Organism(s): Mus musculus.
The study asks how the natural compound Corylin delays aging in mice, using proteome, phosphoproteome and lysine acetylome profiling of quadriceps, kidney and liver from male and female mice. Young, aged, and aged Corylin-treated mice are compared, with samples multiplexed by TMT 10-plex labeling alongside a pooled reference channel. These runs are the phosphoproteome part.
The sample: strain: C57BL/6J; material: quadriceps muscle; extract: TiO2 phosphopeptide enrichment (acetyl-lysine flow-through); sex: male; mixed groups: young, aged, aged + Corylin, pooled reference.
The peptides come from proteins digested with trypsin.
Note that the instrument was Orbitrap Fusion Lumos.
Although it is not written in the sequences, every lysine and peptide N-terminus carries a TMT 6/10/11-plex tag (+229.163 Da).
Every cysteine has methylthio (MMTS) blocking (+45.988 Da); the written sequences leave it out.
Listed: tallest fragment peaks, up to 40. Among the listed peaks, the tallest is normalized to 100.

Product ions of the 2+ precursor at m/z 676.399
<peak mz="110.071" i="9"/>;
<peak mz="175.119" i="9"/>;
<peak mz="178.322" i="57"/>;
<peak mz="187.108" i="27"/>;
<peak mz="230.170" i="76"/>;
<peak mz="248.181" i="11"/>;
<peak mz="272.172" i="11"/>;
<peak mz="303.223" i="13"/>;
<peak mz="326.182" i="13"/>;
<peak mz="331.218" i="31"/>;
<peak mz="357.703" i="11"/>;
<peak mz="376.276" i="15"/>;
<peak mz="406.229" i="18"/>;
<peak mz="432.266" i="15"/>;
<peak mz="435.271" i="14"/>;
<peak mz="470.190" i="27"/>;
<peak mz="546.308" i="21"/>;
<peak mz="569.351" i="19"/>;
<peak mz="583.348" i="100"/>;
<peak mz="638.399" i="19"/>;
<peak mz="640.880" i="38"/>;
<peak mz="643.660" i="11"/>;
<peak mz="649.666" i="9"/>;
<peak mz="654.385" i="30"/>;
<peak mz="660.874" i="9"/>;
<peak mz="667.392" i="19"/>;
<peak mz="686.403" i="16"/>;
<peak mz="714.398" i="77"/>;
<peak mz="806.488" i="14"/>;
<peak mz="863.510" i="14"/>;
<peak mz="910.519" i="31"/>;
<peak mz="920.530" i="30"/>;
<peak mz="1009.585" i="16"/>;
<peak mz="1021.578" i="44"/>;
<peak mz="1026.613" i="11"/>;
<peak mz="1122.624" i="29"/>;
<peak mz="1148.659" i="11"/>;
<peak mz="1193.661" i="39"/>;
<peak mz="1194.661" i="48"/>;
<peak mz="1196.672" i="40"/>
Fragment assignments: y2 187.108 | tag ion 230.170 | a1 303.223 | y3-NH3 326.182 | b1 331.218 | b2 432.266 | b4 546.308 | b10^2+ 583.348 | y6 638.399 | p-H2O^2+ 667.392 | a6 686.403 | b6 714.398 | y8 806.488 | y9 863.510 | b8 910.519 | y10 920.530 | b9 1009.585 | y11 1021.578 | b10-NH3 1148.659
Proposed peptides:
- TTGGPAPVVRPA | 99%
Modifications: only the fixed ones
Calculated mass: 1350.7822 Da
Backbone bonds with an ion: 8 of 11
Precursor neutral mass: 1350.783 Da
Order not fixed by the main ion series: P5-A6, P7-V8, P11-A12